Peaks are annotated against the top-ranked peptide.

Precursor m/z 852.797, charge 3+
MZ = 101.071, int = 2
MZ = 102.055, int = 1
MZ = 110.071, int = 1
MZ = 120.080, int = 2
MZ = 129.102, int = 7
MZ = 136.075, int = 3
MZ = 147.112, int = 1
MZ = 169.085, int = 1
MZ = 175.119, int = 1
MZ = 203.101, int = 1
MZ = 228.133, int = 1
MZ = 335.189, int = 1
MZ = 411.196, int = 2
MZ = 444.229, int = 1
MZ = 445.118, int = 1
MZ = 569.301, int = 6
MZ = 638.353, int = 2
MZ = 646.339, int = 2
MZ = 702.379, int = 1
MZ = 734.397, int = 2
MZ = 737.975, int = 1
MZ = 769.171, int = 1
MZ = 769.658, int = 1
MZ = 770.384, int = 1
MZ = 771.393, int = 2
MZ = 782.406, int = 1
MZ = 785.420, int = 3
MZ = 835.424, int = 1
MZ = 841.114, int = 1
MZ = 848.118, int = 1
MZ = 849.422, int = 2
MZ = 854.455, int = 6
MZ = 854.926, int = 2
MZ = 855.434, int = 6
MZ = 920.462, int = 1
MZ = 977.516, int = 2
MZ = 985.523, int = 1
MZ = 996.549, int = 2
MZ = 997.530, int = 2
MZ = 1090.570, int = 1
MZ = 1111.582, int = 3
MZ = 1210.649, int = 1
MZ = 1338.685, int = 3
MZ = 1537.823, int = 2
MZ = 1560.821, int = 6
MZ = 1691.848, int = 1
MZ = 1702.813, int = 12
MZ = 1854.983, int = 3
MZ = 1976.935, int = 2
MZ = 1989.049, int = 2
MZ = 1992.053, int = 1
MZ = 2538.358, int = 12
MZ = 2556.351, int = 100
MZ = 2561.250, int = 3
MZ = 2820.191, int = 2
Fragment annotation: 147.112: y1 +K, 335.189: y3 +ST, 569.301: y5 +PH, 996.549: y10, 1111.582: y11 +D, 1210.649: y12 +V, 1338.685: y14 +GA, 854.455: y18^2, 1854.983: y19 +F, 203.101: b2 +TT, 702.379: b7, 977.516: b10 +FGA, 1090.570: b11 +L, 638.353: b13^2 +KG, 1560.821: b16 +AVD, 129.102: y1-H2O, 985.523: b21-H2O^2, 2556.351: prec, 110.071: immonium H, 120.080: immonium F
Suggested sequence: TTTGNKVFGALKGAVDGGLSIPHSTK (probable)
Modifications: none | Explained intensity: 65% | Residues the ladder does not order: T3-V7, G9-A10, G17-I21, P22-H23, S24-T25

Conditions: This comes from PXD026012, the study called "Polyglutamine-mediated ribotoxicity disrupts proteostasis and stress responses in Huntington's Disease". The study covers Homo sapiens and Mus musculus. Recorded for this sample: method: HCD, Orbitrap MS/MS peak list (MaxQuant). The protease here was trypsin. Fragments with a clear isotope pattern were recalculated as singly charged ions.